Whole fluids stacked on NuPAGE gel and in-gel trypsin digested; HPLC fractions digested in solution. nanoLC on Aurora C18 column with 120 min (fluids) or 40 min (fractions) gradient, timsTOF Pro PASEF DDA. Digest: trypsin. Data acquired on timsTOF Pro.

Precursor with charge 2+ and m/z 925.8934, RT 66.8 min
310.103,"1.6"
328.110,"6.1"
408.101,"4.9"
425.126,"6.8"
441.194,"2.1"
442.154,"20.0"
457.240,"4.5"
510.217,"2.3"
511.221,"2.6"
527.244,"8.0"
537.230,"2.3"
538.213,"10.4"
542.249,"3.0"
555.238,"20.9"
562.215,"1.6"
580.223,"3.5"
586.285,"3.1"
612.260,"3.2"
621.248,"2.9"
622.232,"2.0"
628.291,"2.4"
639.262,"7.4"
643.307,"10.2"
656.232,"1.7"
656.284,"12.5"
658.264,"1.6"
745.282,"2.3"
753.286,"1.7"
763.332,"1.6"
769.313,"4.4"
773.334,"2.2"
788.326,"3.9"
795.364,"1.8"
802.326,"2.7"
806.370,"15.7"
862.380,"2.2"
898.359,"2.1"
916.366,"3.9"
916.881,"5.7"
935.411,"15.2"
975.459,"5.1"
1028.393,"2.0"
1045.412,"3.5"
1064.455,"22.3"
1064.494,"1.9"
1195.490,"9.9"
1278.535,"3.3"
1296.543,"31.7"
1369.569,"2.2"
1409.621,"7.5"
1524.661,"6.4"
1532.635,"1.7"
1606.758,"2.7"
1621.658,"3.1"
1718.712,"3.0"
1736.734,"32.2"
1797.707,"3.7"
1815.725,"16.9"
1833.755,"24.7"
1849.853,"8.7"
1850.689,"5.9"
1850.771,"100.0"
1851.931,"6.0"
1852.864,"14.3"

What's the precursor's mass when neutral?
Using (m/z − 1.00728) × 2, the mass is 1849.772 Da.

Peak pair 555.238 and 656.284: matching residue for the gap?
A difference of 101.046 is observed; it matches threonine (T), residue mass 101.048.

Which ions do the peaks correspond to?
310.103 (b_3-NH3), 328.110 (int. PDD), 425.126 (b_4-NH3), 441.194 (int. PDDI), 442.154 (b_4), 457.240 (y_3), 527.244 (a_5), 537.230 (b_5-H2O), 538.213 (b_5-NH3), 555.238 (b_5), 586.285 (y_4), 628.291 (a_6), 639.262 (b_6-NH3), 643.307 (y_5), 656.284 (b_6), 769.313 (b_7-H2O), 806.370 (y_6), 898.359 (b_8-H2O), 916.366 (b_8), 916.881 (p-H2O^2), 935.411 (y_7), 1028.393 (b_9-NH3), 1045.412 (b_9), 1064.455 (y_8), 1195.490 (y_9), 1278.535 (y_10-H2O), 1296.543 (y_10), 1409.621 (y_11), 1524.661 (y_12), 1621.658 (y_13-H2O), 1718.712 (y_14-H2O), 1736.734 (y_14), 1850.771 (p)

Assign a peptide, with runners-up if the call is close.
NPDDITMEEYGEFYK (almost certain, 99%)

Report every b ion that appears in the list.
b4, b5, b6, b8 and b9.

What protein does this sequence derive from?
Histidine kinase/HSP90-like ATPase domain-containing protein (GSONMT00028101001, A0A060XFW6, Oncorhynchus mykiss), residues 340 to 354; number of other genes with the same peptide: 9.